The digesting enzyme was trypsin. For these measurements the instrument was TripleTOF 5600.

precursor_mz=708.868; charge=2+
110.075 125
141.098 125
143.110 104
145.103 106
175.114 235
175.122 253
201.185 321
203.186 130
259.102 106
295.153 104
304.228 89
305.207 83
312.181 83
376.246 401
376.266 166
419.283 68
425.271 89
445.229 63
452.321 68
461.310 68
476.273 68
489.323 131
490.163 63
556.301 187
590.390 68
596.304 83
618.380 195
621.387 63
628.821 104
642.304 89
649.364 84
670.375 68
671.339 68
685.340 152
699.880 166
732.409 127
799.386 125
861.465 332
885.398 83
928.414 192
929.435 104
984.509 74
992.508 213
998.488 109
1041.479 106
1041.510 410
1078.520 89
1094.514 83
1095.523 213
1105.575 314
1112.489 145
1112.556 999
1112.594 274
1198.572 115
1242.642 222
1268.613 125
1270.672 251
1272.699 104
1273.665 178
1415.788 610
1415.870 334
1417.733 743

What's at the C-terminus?
R, that is, arginine.

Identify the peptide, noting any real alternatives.
[iTRAQ8plex]-ALENEMLHR
Estimated confidence: 99%

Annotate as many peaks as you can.
ion	m/z
y2	312.181
y4	556.301
y5	685.340
y6	799.386
y7	928.414
y8	1041.510
b1	376.246
b3	618.380
b4	732.409
b5	861.465
b6	992.508
b7	1105.575
b8	1242.642
y2-NH3	295.153
a3	590.390
p-H2O^2	699.880

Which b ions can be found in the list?
b1, b3, b4, b5, b6, b7 and b8.